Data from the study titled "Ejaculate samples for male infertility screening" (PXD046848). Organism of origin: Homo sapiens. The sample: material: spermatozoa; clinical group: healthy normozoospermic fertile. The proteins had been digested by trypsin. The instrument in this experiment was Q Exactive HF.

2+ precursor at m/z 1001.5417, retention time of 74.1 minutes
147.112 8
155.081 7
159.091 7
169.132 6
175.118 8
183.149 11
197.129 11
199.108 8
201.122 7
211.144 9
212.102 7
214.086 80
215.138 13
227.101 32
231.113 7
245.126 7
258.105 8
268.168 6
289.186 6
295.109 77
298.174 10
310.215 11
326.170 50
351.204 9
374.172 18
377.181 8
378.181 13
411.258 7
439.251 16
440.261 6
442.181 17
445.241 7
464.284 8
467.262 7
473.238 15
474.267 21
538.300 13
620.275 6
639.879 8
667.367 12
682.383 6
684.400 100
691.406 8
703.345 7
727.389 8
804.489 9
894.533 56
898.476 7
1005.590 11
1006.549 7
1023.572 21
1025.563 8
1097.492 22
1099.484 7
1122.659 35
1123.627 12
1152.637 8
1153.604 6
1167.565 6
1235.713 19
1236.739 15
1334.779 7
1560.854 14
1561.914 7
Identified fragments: y_7 (684.400), b_2 (295.109), y_9 (894.533), int(PEV) (326.170), y_11 (1122.659), int(PE) (227.101), y_10 (1023.572), y_5 (474.267), y_12 (1235.713), int(FPE) (374.172), b_3 (442.181), y_9-NH3++ (439.251), int(FPEV) (473.238), b_3-CH4SO (378.181), y_7-NH3 (667.367), y_10-H2O (1005.590), int(PI-CO) (183.149), int(PI) (211.144), y_1 (147.112), int(PE-CO) (199.108), int(PIGQA) (467.262), y_2-NH3 (201.122), b_2-CH4SO (231.113), int(FP) (245.126), y_10-NH3 (1006.549), y_13 (1334.779), b_6-CH4SO (703.345), y_3 (289.186)
Putative IDs: {"FM[Oxidation]FPEVIVEPIPIGQAAK": "confident, 99%"}
Mods: oxidation on M2 | Intensity explained: 61% | Protein match: Nucleoside diphosphate kinase homolog 5 (NME5, P56597) | Protein's organism: Homo sapiens | Order not shown by the fragments: F1-M2, P4-E5, P10-I11, P12-I13, G14-Q15